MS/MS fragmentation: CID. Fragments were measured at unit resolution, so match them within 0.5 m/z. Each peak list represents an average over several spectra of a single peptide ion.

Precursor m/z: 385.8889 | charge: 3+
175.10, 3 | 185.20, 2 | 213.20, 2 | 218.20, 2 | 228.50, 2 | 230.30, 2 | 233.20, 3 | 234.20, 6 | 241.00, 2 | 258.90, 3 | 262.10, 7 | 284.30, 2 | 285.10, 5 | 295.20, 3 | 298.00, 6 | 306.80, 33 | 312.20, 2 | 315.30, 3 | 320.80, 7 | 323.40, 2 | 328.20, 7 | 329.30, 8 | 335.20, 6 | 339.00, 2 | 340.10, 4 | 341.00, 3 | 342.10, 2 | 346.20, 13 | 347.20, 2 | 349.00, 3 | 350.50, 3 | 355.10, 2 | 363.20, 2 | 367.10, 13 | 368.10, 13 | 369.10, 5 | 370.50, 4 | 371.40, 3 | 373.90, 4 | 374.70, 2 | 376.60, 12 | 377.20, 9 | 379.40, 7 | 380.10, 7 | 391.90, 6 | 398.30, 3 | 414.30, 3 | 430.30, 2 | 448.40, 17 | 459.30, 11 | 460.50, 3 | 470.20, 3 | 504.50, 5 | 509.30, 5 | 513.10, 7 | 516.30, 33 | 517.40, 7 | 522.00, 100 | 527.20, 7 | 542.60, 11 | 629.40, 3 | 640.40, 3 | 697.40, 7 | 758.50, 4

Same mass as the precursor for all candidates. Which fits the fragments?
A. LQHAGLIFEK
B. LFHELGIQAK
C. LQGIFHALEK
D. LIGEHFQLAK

Answer: B
Matching b and y ions: 3 for A, 19 for B, 4 for C and 8 for D.

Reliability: almost certain, 99%
Matched peaks: 218.20 is y2; 346.20 is y3; 459.30 is y4; 516.30 is y5; 629.40 is y6; 758.50 is y7; 448.40 is y8^2; 522.00 is y9^2; 398.30 is b3; 527.20 is b4; 640.40 is b5; 697.40 is b6; 328.20 is y3-18; 233.20 is a2; 517.40 is y5 M+1